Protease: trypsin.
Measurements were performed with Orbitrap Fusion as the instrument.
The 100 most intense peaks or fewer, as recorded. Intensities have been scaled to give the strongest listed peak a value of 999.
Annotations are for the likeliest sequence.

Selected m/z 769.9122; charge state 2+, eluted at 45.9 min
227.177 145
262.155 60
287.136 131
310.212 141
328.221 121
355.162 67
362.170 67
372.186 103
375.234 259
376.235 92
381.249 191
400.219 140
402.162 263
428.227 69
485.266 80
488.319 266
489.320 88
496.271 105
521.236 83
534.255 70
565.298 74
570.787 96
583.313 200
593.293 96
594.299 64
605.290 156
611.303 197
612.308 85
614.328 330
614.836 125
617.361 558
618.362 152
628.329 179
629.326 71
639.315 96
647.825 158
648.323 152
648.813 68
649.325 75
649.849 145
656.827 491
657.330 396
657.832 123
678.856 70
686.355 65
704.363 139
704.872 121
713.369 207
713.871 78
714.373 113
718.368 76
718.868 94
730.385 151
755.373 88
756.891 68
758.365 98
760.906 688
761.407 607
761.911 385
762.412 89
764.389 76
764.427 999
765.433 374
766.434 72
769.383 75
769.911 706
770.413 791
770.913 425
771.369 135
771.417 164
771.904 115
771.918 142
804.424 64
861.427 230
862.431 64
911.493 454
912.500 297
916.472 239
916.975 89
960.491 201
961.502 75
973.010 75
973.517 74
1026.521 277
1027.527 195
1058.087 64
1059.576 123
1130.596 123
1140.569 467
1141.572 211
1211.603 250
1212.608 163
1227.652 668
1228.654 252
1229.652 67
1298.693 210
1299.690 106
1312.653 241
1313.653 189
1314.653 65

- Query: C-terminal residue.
  R (arginine).

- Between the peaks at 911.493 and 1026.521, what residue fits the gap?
  They sit 115.028 apart, and that matches aspartate (D) (residue mass 115.027).

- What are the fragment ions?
  262.155 = y2+ +SR, 375.234 = y3+ +L, 488.319 = y4+ +L, 617.361 = y5+ +E, 764.427 = y6+ +F, 911.493 = y7+ +F, 1026.521 = y8+ +D, 1140.569 = y9+ +N, 570.787 = y9++, 1211.603 = y10+ +A, 1312.653 = y11+ +T, 656.827 = y11++, 713.369 = y12++ +L, 227.177 = b2+ +LL, 328.221 = b3+ +T, 628.329 = b6+ +AND, 647.825 = y11-H2O++, 704.363 = y12-H2O++, 310.212 = b3-H2O+, 381.249 = b4-H2O+, 496.271 = b5-NH3+, 611.303 = b6-NH3+, 758.365 = b7-NH3+, 760.906 = p-H2O++, 769.911 = p++, 287.136 = int. TAN, 400.219 = int. LTAN, 402.162 = int. TAND, 376.235 = y3+ iso1, 489.320 = y4+ iso1, 612.308 = b6-NH3+ iso1, 618.362 = y5+ iso1, 629.326 = b6+ iso1, 648.323 = y11-H2O++ iso1, 657.330 = y11++ iso1, 657.832 = y11++ iso2, 713.871 = y12++ iso1, 714.373 = y12++ iso2, 761.407 = p-H2O++ iso1, 761.911 = p-H2O++ iso2, 762.412 = p-H2O++ iso3, 765.433 = y6+ iso1, 766.434 = y6+ iso2, 770.413 = p++ iso1, 770.913 = p++ iso2, 771.417 = p++ iso3, 912.500 = y7+ iso1, 1027.527 = y8+ iso1, 1141.572 = y9+ iso1, 1212.608 = y10+ iso1, 1313.653 = y11+ iso1, 1314.653 = y11+ iso2

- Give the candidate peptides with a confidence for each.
  LLTANDFFELLSR
Probability: 99%
Lower-ranked matches: none found